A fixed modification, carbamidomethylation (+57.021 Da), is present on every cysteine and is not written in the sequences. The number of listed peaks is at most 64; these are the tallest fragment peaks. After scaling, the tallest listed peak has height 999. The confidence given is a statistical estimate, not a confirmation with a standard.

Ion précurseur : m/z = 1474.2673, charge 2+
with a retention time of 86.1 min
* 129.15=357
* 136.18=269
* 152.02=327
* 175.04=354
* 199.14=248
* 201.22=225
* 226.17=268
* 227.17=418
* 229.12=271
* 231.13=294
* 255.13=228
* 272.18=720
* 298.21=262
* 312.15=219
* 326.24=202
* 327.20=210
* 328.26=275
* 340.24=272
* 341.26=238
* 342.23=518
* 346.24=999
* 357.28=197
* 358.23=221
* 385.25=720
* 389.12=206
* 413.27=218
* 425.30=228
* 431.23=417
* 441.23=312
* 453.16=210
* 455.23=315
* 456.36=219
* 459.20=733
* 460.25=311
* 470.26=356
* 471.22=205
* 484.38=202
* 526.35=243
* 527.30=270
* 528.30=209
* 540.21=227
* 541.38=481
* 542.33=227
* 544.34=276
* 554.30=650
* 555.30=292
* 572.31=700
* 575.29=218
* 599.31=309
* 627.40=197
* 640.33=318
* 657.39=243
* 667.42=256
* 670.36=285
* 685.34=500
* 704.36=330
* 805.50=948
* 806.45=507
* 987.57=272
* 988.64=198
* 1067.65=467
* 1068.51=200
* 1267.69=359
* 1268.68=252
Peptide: TEDILLLQTNPQWQSIFDTYGVLPR, probability 99%
Elemental formula: C135H207N33O41
Matched intensity: 58%
Bonds covered: 14 of 24
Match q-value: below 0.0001
Organism: Escherichia coli
Neutral mass: 2946.520 Da
Order not fixed by the main ion series: T1-E2, L7-Q14, S15-I16, F17-D18
Peak labels:
* 129.15=357 = unassigned
* 136.18=269 = immonium Y
* 152.02=327 = unassigned
* 175.04=354 = y1
* 199.14=248 = unassigned
* 201.22=225 = unassigned
* 226.17=268 = unassigned
* 227.17=418 = unassigned
* 229.12=271 = unassigned
* 231.13=294 = b2
* 255.13=228 = y2-NH3
* 272.18=720 = y2
* 298.21=262 = unassigned
* 312.15=219 = unassigned
* 326.24=202 = unassigned
* 327.20=210 = unassigned
* 328.26=275 = b3-H2O
* 340.24=272 = unassigned
* 341.26=238 = unassigned
* 342.23=518 = unassigned
* 346.24=999 = b3
* 357.28=197 = unassigned
* 358.23=221 = unassigned
* 385.25=720 = y3
* 389.12=206 = unassigned
* 413.27=218 = unassigned
* 425.30=228 = unassigned
* 431.23=417 = a4
* 441.23=312 = b4-H2O
* 453.16=210 = unassigned
* 455.23=315 = unassigned
* 456.36=219 = unassigned
* 459.20=733 = b4
* 460.25=311 = b4 M+1
* 470.26=356 = unassigned
* 471.22=205 = unassigned
* 484.38=202 = y4
* 526.35=243 = unassigned
* 527.30=270 = unassigned
* 528.30=209 = unassigned
* 540.21=227 = unassigned
* 541.38=481 = y5
* 542.33=227 = y5 M+1
* 544.34=276 = a5
* 554.30=650 = b5-H2O
* 555.30=292 = b5-H2O M+1
* 572.31=700 = b5
* 575.29=218 = unassigned
* 599.31=309 = unassigned
* 627.40=197 = unassigned
* 640.33=318 = unassigned
* 657.39=243 = a6
* 667.42=256 = b6-H2O
* 670.36=285 = unassigned
* 685.34=500 = b6
* 704.36=330 = y6
* 805.50=948 = y7
* 806.45=507 = y7 M+1
* 987.57=272 = unassigned
* 988.64=198 = unassigned
* 1067.65=467 = y9
* 1068.51=200 = y9 M+1
* 1267.69=359 = y11
* 1268.68=252 = y11 M+1

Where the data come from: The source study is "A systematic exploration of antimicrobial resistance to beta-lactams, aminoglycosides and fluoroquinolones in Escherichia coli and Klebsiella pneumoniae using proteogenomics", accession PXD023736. Species sampled: Escherichia coli. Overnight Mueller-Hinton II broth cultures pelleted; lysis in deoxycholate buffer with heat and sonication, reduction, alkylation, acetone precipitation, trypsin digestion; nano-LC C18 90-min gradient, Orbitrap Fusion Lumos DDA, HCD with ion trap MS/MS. The sample: material: cell pellet; medium: Mueller-Hinton II broth; time: overnight culture. Cleavage enzyme: trypsin. Acquisition details: instrument Orbitrap Fusion Lumos, fragmentation HCD. Fragments were measured at unit resolution, so match them within 0.5 m/z.